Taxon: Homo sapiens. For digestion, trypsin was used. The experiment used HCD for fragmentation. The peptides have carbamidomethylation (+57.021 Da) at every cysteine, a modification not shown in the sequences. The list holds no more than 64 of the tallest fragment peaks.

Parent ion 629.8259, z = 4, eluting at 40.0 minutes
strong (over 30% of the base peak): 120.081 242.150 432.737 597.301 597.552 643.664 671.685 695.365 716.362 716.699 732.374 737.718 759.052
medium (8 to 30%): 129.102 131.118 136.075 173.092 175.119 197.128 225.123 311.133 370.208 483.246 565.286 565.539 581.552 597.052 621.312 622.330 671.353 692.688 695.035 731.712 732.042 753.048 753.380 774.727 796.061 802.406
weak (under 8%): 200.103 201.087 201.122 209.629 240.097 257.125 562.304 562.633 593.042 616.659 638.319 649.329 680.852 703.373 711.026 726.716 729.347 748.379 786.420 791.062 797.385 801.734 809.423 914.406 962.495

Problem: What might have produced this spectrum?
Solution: IQQAFPM[+15.9949]HREIAVDFGLESRR (99%)

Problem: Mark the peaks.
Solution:
175.119: y1
209.629: y3^2
432.737: y7^2
562.304: y14^3
643.664: y16^3
692.688: y17^3
716.362: y18^3
759.052: y19^3
801.734: y20^3
242.150: b2
370.208: b3
225.123: b2-17
120.081: imm F
562.633: y14^3+i
716.699: y18^3+i